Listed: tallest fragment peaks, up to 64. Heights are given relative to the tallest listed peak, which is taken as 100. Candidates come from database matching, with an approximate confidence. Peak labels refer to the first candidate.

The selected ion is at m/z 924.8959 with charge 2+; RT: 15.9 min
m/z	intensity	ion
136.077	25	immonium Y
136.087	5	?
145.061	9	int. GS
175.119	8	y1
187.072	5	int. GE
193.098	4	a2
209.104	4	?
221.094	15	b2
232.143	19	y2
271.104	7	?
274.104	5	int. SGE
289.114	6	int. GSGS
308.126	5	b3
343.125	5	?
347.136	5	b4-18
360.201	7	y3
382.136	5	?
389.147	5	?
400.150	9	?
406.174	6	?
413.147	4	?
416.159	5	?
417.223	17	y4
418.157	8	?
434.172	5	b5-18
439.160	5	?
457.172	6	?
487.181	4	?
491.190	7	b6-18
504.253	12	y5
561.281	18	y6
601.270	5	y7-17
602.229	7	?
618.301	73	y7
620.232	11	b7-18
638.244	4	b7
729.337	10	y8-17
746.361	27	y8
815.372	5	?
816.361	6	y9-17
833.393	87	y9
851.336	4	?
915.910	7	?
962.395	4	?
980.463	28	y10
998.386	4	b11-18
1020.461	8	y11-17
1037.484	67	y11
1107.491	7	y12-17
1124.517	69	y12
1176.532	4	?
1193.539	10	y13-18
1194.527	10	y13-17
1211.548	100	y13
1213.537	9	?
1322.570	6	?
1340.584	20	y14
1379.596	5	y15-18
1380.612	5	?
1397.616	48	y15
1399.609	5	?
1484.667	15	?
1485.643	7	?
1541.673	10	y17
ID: YGSGSGESSGFSQGGSGQGR
Confidence in the match: 90%
Close rivals: none
Mods: none | Calculated monoisotopic mass: 1847.7670 Da | Share of listed intensity explained: 83% | Cleavages seen: 17 of 19 | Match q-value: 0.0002 | Source protein: Hornerin (Hrnr, Q8VHD8) | Organism: Mus musculus | Order taken from the database: Y1-G2, G4-S5

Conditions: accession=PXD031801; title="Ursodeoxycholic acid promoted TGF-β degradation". The sample under study is from Mus musculus. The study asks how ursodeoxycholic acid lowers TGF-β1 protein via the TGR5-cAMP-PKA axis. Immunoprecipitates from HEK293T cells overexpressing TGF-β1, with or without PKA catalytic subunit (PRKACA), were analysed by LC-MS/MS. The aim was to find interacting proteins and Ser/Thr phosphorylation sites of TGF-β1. The digestion used trypsin. Precursors were fragmented using HCD; instrument: Orbitrap Fusion Lumos.